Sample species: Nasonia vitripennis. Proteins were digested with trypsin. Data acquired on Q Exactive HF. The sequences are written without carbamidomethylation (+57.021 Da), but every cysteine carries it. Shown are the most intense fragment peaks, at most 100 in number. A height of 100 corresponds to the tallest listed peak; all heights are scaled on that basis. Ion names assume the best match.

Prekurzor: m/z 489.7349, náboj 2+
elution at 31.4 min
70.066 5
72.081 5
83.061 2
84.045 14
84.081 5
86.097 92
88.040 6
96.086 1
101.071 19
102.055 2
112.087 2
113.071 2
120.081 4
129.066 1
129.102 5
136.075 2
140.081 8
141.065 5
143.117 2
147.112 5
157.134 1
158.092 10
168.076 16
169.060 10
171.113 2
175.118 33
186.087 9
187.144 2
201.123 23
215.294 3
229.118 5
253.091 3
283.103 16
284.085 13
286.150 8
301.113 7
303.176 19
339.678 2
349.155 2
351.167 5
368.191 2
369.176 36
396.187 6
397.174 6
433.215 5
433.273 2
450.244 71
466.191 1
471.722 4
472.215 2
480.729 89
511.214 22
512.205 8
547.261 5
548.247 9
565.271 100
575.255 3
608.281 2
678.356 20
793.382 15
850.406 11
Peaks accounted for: 84.045 = imm Q-NH3; 86.097 = imm L/I; 88.040 = imm D; 101.071 = a1; 112.087 = imm R-NH3; 120.081 = imm F; 158.092 = a2; 168.076 = b2-H2O; 169.060 = b2-NH3; 175.118 = y1; 186.087 = b2; 201.123 = internal-DI-CO; 229.118 = internal-DI; 283.103 = b3-H2O; 284.085 = b3-NH3; 286.150 = y2-NH3; 301.113 = b3; 303.176 = y2; 339.678 = y5(2+); 396.187 = b4-H2O; 397.174 = b4-NH3; 433.215 = y3-NH3; 450.244 = y3; 480.729 = p-H2O(2+); 511.214 = b5-H2O; 547.261 = y4-H2O; 548.247 = y4-NH3; 565.271 = y4; 678.356 = y5; 793.382 = y6; 850.406 = y7
Call: QGDIDFQR
Estimated probability: 99%
Modified residues: none | Theoretical neutral mass: 977.4567 Da | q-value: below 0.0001 | Order not shown by the fragments: none